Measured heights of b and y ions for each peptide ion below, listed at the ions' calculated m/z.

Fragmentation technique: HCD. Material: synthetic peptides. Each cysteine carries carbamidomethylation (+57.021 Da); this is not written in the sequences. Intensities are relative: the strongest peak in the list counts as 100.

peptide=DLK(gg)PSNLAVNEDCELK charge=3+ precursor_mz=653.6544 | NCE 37
(147.113, 26.0) <y(1)>
(229.118, 15.0) <b(2)>
(260.197, 33.0) <y(2)>
(389.239, 14.0) <y(3)>
(471.256, 99.0) <b(3)>
(549.270, 49.0) <y(4)>
(664.297, 47.0) <y(5)>
(769.384, 41.0) <b(6)>
(793.340, 35.0) <y(6)>
(882.468, 17.0) <b(7)>
(907.383, 100.0) <y(7)>
(953.505, 16.0) <b(8)>
(1006.451, 59.0) <y(8)>
(1077.488, 30.0) <y(9)>
(1190.572, 4.0) <y(10)>
(1391.647, 4.0) <y(12)>

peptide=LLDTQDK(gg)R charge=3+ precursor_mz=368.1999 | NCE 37
(175.119, 50.0) <y(1)>
(227.175, 10.0) <b(2)>
(342.202, 4.0) <b(3)>
(417.257, 100.0) <y(2)>
(532.284, 35.0) <y(3)>
(660.342, 28.0) <y(4)>
(761.390, 23.0) <y(5)>
(876.417, 17.0) <y(6)>

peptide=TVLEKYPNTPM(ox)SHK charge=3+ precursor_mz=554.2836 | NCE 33
(147.113, 7.0) <y(1)>
(201.123, 60.0) <b(2)>
(284.172, 4.0) <y(2)>
(308.150, 6.0) <y(5)++>
(314.207, 3.0) <b(3)>
(464.221, 11.0) <y(8)++>
(518.239, 3.0) <y(4)>
(545.753, 14.0) <y(9)++>
(609.800, 25.0) <y(10)++>
(615.292, 40.0) <y(5)>
(674.322, 13.0) <y(11)++>
(716.340, 8.0) <y(6)>
(730.864, 57.0) <y(12)++>
(734.408, 4.0) <b(6)>
(780.398, 3.0) <y(13)++>
(830.383, 8.0) <y(7)>
(927.435, 100.0) <y(8)>
(1090.499, 24.0) <y(9)>
(1218.594, 2.0) <y(10)>

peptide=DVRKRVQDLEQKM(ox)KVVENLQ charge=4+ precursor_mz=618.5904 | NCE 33
(147.076, 100.0) <y(1)>
(215.103, 3.0) <b(2)>
(260.160, 9.0) <y(2)>
(441.767, 2.0) <b(7)++>
(499.281, 16.0) <b(8)++>
(548.295, 1.0) <b(13)+++>
(555.823, 2.0) <b(9)++>
(590.993, 3.0) <b(14)+++>
(620.344, 9.0) <b(10)++>
(624.016, 6.0) <b(15)+++>
(657.039, 5.0) <b(16)+++>
(681.358, 3.0) <y(11)++>
(684.373, 7.0) <b(11)++>
(700.053, 11.0) <b(17)+++>
(701.053, 2.0) <y(17)+++>
(701.383, 2.0) <y(6)>
(738.067, 17.0) <b(18)+++>
(748.421, 8.0) <b(12)++>
(775.762, 8.0) <b(19)+++>
(976.513, 1.0) <y(8)>

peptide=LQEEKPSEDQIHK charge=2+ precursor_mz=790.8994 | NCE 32
(147.113, 4.0) <y(1)>
(242.150, 43.0) <b(2)>
(284.172, 29.0) <y(2)>
(371.193, 23.0) <b(3)>
(397.256, 4.0) <y(3)>
(500.235, 15.0) <b(4)>
(525.314, 10.0) <y(4)>
(541.285, 5.0) <y(9)++>
(592.775, 3.0) <b(10)++>
(605.807, 2.0) <y(10)++>
(628.330, 6.0) <b(5)>
(640.341, 6.0) <y(5)>
(717.847, 7.0) <b(12)++>
(734.357, 4.0) <y(12)++>
(769.384, 3.0) <y(6)>
(856.416, 6.0) <y(7)>
(941.457, 2.0) <b(8)>
(953.469, 100.0) <y(8)>
(1056.484, 11.0) <b(9)>
(1081.564, 17.0) <y(9)>
(1184.543, 7.0) <b(10)>
(1210.606, 10.0) <y(10)>
(1297.627, 15.0) <b(11)>
(1339.649, 15.0) <y(11)>
(1434.686, 2.0) <b(12)>

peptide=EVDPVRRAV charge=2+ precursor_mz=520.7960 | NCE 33
(118.086, 1.0) <y(1)>
(229.118, 2.0) <b(2)>
(345.224, 1.0) <y(3)>
(349.227, 100.0) <y(6)++>
(406.741, 4.0) <y(7)++>
(426.738, 3.0) <b(7)++>
(456.275, 7.0) <y(8)++>
(462.257, 4.0) <b(8)++>

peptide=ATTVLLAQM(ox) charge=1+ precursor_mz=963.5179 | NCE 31
(166.053, 96.0) <y(1)>
(274.140, 11.0) <b(3)>
(294.112, 98.0) <y(2)>
(365.149, 82.0) <y(3)>
(373.208, 100.0) <b(4)>
(478.233, 50.0) <y(4)>
(486.292, 86.0) <b(5)>
(591.317, 21.0) <y(5)>
(599.376, 29.0) <b(6)>
(670.413, 12.0) <b(7)>

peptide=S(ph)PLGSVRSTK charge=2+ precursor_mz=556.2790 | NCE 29
(147.113, 9.0) <y(1)>
(265.058, 2.0) <b(2)>
(367.711, 2.0) <y(7)++>
(378.142, 13.0) <b(3)>
(424.253, 15.0) <y(8)++>
(472.780, 56.0) <y(9)++>
(491.294, 2.0) <y(4)>
(590.362, 4.0) <y(5)>
(677.394, 8.0) <y(6)>
(734.416, 100.0) <y(7)>
(847.500, 14.0) <y(8)>

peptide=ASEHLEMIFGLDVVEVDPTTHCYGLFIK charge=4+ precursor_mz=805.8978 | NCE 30
(147.113, 29.0) <y(1)>
(260.197, 18.0) <y(2)>
(407.265, 9.0) <y(3)>
(538.262, 9.0) <b(5)>
(558.263, 7.0) <b(10)++>
(577.371, 6.0) <y(5)>
(667.305, 27.0) <b(6)>
(668.840, 100.0) <y(11)++>
(672.319, 18.0) <b(12)++>
(726.353, 27.0) <y(12)++>
(740.434, 5.0) <y(6)>
(775.887, 37.0) <y(13)++>
(798.345, 60.0) <b(7)>
(840.409, 68.0) <y(14)++>
(889.943, 99.0) <y(15)++>
(900.465, 9.0) <y(7)>
(911.429, 71.0) <b(8)>
(939.477, 18.0) <y(16)++>
(996.990, 22.0) <y(17)++>
(1037.524, 17.0) <y(8)>
(1058.498, 18.0) <b(9)>
(1115.519, 35.0) <b(10)>
(1336.672, 29.0) <y(11)>
(1343.630, 25.0) <b(12)>

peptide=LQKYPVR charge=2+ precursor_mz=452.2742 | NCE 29
(175.119, 15.0) <y(1)>
(242.150, 26.0) <b(2)>
(274.187, 2.0) <y(2)>
(331.703, 11.0) <y(5)++>
(370.245, 2.0) <b(3)>
(371.240, 39.0) <y(3)>
(395.732, 5.0) <y(6)++>
(533.308, 7.0) <b(4)>
(534.303, 56.0) <y(4)>
(662.398, 100.0) <y(5)>
(790.457, 7.0) <y(6)>

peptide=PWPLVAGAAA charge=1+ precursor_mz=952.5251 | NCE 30
(284.139, 100.0) <b(2)>
(360.188, 8.0) <y(5)>
(381.192, 28.0) <b(3)>
(494.276, 41.0) <b(4)>
(593.345, 23.0) <b(5)>
(664.382, 9.0) <b(6)>
(669.393, 52.0) <y(8)>
(721.403, 6.0) <b(7)>
(792.440, 16.0) <b(8)>

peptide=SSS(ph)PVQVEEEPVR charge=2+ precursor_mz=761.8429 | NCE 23
(175.119, 16.0) <y(1)>
(371.240, 43.0) <y(3)>
(500.283, 20.0) <y(4)>
(538.191, 8.0) <b(5)>
(591.312, 95.0) <y(10)++>
(629.325, 24.0) <y(5)>
(758.368, 100.0) <y(6)>
(765.318, 8.0) <b(7)>
(857.436, 62.0) <y(7)>
(985.495, 51.0) <y(8)>
(1084.563, 7.0) <y(9)>
(1152.446, 8.0) <b(10)>
(1181.616, 26.0) <y(10)>
(1348.614, 8.0) <y(11)>

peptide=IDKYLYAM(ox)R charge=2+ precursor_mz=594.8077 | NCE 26
(175.119, 13.0) <y(1)>
(229.118, 7.0) <b(2)>
(357.213, 20.0) <b(3)>
(393.191, 20.0) <y(3)>
(480.752, 81.0) <y(7)++>
(520.277, 46.0) <b(4)>
(538.266, 53.0) <y(8)++>
(556.255, 69.0) <y(4)>
(633.361, 22.0) <b(5)>
(669.339, 87.0) <y(5)>
(796.424, 5.0) <b(6)>
(832.402, 100.0) <y(6)>
(960.497, 14.0) <y(7)>